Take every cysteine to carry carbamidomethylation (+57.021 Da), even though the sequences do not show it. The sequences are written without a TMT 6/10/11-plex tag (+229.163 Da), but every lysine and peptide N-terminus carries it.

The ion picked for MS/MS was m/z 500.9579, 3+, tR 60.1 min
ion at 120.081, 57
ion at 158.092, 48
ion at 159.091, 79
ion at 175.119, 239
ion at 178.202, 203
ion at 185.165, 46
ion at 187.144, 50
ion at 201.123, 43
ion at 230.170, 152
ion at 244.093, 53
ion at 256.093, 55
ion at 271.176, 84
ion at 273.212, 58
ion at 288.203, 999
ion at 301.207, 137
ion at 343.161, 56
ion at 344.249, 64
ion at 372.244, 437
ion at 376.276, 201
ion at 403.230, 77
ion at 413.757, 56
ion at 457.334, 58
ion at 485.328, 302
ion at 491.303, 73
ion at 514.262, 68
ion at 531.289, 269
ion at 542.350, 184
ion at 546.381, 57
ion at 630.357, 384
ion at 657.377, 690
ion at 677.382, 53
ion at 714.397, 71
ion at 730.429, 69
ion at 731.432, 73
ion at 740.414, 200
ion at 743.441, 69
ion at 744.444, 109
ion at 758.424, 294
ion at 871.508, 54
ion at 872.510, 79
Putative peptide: AAIGDTLVQDIR - 0.99
Modifications: only the fixed ones
Molecular formula: C62[13C]4H114N17[15N]O21
Monoisotopic mass: 1499.8510 Da
Mass error: +0.5 ppm
Matched intensity: 79%
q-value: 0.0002
Measured neutral mass: 1499.852 Da
Stretches of unproven order: none
Peak labels: y1-NH3 at 158.092 | y1 at 175.119 | tag ion at 230.170 | internal QD at 244.093 | y2-NH3 at 271.176 | a1 at 273.212 | y2 at 288.203 | b1 at 301.207 | internal VQD at 343.161 | a2 at 344.249 | b2 at 372.244 | y3 at 403.230 | a3 at 457.334 | b3 at 485.328 | y4-NH3 at 514.262 | y4 at 531.289 | b4 at 542.350 | y5 at 630.357 | b5 at 657.377 | a6 at 730.429 | b6-H2O at 740.414 | y6 at 743.441 | b6 at 758.424 | b7 at 871.508

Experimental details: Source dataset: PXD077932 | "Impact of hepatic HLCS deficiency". Sampled organism(s): Mus musculus. The protease here was trypsin. Mass spectrometer Orbitrap Fusion Lumos, fragmentation HCD.